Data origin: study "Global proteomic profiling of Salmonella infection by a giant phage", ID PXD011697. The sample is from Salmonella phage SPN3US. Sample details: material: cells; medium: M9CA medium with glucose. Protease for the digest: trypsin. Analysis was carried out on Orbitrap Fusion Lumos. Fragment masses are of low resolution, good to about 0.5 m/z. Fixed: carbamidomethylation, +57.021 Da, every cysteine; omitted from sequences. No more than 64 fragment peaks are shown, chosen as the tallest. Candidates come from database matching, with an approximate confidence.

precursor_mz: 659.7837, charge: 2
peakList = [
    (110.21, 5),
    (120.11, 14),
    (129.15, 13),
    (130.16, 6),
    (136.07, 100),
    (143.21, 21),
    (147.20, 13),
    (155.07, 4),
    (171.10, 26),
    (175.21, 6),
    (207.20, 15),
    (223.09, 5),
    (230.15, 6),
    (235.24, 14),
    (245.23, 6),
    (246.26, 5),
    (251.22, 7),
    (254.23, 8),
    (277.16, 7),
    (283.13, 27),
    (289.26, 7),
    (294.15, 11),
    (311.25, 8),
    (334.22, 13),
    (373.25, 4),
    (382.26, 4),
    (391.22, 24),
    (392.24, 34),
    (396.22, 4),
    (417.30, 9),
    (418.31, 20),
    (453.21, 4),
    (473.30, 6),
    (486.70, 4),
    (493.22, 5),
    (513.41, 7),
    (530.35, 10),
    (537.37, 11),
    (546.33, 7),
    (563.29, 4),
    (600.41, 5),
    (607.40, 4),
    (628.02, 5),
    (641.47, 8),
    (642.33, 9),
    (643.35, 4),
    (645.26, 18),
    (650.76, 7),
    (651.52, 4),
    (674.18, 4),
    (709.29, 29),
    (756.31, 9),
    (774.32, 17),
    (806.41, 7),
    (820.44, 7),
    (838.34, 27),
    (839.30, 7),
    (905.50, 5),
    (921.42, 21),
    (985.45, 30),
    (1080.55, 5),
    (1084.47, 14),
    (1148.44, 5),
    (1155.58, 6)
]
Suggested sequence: VAYFEGDNEM(ox)K
How sure: very high, 99%
Competing matches: nothing close
Modified residues: oxidation on M10
Calculated mass: 1317.5547 Da
Backbone bonds with an ion: 7 of 10
Order not shown by the fragments: V1-A2, G6-D7, N8-E9
Matched peaks:
136.07 → Imm-Y
985.45 → y(8)
709.29 → y(6)
838.34 → y(7)
171.10 → b(2)
143.21 → a(2)
120.11 → Imm-F
334.22 → b(3)
129.15 → y(1)-H2O
147.20 → y(1)
294.15 → y(2)
537.37 → y(4)
820.44 → y(7)-H2O
650.76 → p-H2O²⁺
839.30 → y(7)+i
277.16 → y(2)-NH3
1155.58 → b(10)-NH3
493.22 → y(8)²⁺
1148.44 → y(9)
453.21 → a(4)